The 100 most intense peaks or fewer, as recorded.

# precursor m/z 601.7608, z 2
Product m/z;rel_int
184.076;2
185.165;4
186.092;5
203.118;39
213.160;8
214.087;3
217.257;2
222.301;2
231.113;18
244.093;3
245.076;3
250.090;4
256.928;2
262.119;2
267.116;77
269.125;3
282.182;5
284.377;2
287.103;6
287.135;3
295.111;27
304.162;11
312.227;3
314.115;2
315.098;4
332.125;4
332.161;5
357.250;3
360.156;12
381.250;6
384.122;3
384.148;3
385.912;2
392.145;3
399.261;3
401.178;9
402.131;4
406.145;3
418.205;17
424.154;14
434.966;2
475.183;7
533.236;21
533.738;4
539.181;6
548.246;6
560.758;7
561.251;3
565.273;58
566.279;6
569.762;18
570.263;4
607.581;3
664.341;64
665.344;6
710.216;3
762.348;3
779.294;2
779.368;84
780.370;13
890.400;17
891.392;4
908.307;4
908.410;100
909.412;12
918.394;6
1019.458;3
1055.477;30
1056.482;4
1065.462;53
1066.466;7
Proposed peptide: M(ox)FEDVFNER (99%)
Mods: oxidation on M1
Formula: C52H75N13O18S
Mass error: -0.3 ppm
Explained intensity: 72%
Cleavages seen: 7 of 8
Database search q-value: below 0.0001
From protein: Heat shock protein, Hsp20 family (CT1970, Q8KB28)
Measured neutral mass: 1201.507 Da
Stretches of unproven order: E8-R9
Peak identities:
908.410,y7
779.368,y6
267.116,a2
664.341,y5
565.273,y4
1055.477,y8
295.111,b2
569.762,precursor-CH4SO²⁺
231.113,b2-CH4SO
890.400,y7-H2O
418.205,y3
424.154,b3
780.370,y6+i
360.156,b3-CH4SO
909.412,y7+i
304.162,y2
401.178,y3-NH3
475.183,b4-CH4SO
539.181,b4
566.279,y4+i
665.344,y5+i
548.246,y4-NH3
891.392,y7-NH3
570.263,precursor-CH4SO²⁺+i
1056.482,y8+i
245.076,internal ED
762.348,y6-NH3
406.145,b3-H2O
392.145,internal FED
244.093,internal NE
287.135,y2-NH3
262.119,internal FN

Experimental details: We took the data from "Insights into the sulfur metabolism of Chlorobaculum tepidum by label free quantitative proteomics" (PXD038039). The sample was taken from Chlorobaculum tepidum TLS. Recorded for this sample: material: whole cell lysate; time: 40 hours post incubation. Enzymatic digestion was performed using trypsin. Spectra were acquired by HCD fragmentation.